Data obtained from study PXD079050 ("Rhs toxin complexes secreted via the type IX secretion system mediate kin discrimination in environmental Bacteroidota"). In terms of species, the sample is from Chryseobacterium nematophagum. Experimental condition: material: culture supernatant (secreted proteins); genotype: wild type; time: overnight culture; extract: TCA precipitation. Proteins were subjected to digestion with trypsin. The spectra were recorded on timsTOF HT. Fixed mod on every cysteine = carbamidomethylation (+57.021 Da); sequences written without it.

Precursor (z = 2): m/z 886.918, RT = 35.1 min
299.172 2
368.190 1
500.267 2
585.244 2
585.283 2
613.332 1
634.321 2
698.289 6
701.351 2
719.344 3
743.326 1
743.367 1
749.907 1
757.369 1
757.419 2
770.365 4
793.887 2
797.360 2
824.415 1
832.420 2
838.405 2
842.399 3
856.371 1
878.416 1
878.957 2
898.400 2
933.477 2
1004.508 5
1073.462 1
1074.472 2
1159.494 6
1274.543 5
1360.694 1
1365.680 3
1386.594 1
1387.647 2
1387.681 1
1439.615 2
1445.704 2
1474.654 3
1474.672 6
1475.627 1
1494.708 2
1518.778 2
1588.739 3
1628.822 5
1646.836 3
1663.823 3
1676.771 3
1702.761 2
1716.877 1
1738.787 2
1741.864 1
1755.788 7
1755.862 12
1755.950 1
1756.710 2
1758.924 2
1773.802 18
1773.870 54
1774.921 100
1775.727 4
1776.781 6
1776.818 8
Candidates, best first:
1. NAISLN[Deamidated]SSSTVNNYCK: leaning, 80%
Fragment assignments:
698.289 y5
797.360 y6
898.400 y7
1159.494 y10
1274.543 y11
1474.654 y13
299.172 b3
701.351 b7
368.190 b4-H2O
770.365 b8-H2O